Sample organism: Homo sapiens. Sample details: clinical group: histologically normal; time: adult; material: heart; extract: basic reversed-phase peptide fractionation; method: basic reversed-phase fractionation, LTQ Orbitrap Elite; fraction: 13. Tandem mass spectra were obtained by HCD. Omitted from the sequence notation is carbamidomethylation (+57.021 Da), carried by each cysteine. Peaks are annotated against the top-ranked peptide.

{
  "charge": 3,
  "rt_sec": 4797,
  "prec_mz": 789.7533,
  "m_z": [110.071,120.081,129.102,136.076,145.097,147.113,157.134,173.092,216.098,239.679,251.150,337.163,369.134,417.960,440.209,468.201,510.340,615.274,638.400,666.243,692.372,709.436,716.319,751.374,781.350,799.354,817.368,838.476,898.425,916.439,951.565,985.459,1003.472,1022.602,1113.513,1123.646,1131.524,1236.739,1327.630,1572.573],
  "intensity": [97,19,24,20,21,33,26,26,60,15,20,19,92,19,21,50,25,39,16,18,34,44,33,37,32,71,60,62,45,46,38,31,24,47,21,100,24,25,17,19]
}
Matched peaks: 147.113 is y1, 510.340 is y4, 638.400 is y5, 709.436 is y6, 838.476 is y7, 951.565 is y8, 1022.602 is y9, 1123.646 is y10, 1236.739 is y11, 369.134 is b3, 468.201 is b4, 615.274 is b5, 716.319 is b6, 817.368 is b7, 916.439 is b8, 1003.472 is b9, 1131.524 is b10, 129.102 is y1-H2O, 799.354 is b7-H2O, 898.425 is b8-H2O, 985.459 is b9-H2O, 1113.513 is b10-H2O, 440.209 is a4, 145.097 is int(TA-CO), 173.092 is int(TA), 216.098 is int(SQ), 251.150 is int(HL), 337.163 is int(AQH), 110.071 is imm H, 120.081 is imm F
Putative IDs:
1. CAHVFTTVSQITAIEAQHLLK: 99%
Mods: only the fixed ones
Elemental formula: C105H171N29O31S
Calculated monoisotopic mass: 2366.2417 Da
Precursor error: -1.5 ppm
Intensity explained: 84%
From protein: Glycogen [starch] synthase, muscle (GYS1, P13807)
Species: Homo sapiens
Observed mass: 2366.238 Da